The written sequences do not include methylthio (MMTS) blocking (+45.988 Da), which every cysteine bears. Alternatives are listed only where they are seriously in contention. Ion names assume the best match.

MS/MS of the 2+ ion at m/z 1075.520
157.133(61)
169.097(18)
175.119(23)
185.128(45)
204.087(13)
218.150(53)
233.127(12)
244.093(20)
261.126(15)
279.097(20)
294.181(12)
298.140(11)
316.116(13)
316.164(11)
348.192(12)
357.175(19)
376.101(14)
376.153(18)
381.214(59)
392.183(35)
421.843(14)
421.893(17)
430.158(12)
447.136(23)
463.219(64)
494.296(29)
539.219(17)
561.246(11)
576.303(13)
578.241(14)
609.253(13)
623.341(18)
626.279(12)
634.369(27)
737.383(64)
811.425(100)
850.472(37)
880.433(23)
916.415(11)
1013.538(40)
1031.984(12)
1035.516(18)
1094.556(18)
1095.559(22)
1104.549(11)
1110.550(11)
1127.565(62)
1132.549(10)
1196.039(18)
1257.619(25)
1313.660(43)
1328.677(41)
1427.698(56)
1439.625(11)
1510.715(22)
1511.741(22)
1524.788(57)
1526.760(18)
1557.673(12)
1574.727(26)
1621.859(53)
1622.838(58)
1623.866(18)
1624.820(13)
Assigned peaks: a2 = 157.13; b2 = 185.13; y2 = 218.15; internal NE = 244.09; internal IM[Oxidation] = 261.13; internal YD = 279.10; b3 = 348.19; internal INE = 357.18; internal DIM[Oxidation] = 376.15; y3 = 381.21; internal IYD = 392.18; b4 = 463.22; y4 = 494.30; internal YDIM[Oxidation] = 539.22; internal IM[Oxidation]NW = 561.25; b5 = 576.30; y5 = 623.34; y6 = 737.38; y7 = 850.47; y8 = 1013.54; y9-NH3 = 1110.55; y9 = 1127.57; y10 = 1313.66; y11 = 1427.70; y12 = 1574.73
Peptide: AIYDIM[Oxidation]NWNYINELYAK
Match probability: 99%
Organism: Diaphorina citri
Neutral mass: 2149.025 Da
Stretches of unproven order: A1-I2, A16-K17

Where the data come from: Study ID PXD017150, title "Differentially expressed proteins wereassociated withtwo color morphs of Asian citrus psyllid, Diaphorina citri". The sample material stems from Diaphorina citri. Digestion was done with trypsin. The mass spectrometer used for acquisition was Q Exactive.